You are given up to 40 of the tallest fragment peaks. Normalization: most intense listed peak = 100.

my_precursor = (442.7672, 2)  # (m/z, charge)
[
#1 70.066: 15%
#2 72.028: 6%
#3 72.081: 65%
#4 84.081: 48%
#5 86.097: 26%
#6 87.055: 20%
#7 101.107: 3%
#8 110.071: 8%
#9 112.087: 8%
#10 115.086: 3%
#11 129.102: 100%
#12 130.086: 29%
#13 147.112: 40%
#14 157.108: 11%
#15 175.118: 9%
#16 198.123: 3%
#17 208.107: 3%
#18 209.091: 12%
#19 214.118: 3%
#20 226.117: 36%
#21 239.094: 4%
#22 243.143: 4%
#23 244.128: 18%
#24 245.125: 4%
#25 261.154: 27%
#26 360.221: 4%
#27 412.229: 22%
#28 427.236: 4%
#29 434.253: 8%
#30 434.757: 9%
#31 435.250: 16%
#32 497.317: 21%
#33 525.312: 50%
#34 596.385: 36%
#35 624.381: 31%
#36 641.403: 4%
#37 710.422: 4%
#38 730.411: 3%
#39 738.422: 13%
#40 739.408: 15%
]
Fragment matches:
147.112	y1+
261.154	y2+
360.221	y3+
412.229	b4+
525.312	b5+
624.381	b6+
738.422	b7+
129.102	y1-H2O+
130.086	y1-NH3+
243.143	y2-H2O+
244.128	y2-NH3+
710.422	y7-H2O+
497.317	a5+
596.385	a6+
434.253	precursor-NH3++
214.118	internal VN
70.066	imm P
72.081	imm V
84.081	imm K-NH3
86.097	imm L/I
87.055	imm N
101.107	imm K
112.087	imm R-NH3
434.757	precursor-NH3++ 13C
Peptide call: RPSAIVNK
Confidence: 99%
Theoretical neutral mass: 883.5240 Da
Precursor mass error: -4.6 ppm
Backbone bonds with an ion: 4 of 7
Taxon: Nitrospira moscoviensis
Precursor neutral mass: 883.520 Da

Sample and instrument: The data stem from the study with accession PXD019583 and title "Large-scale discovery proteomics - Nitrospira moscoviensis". The material is from Nitrospira moscoviensis. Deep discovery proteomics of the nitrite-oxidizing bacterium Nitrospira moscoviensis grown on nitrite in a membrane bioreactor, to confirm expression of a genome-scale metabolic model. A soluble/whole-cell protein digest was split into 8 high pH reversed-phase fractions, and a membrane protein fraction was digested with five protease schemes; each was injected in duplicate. The sample: run type: fraction series; strain: M-1; genome: NZ_CP011801.1; material: cells; medium: NOB mineral salts medium with nitrite; setting: membrane bioreactor, steady state; extract: soluble protein fraction, high pH reversed-phase fractionated; fraction: high pH fraction 3. The proteins underwent trypsin digestion. Mass spectrometer used: Q Exactive.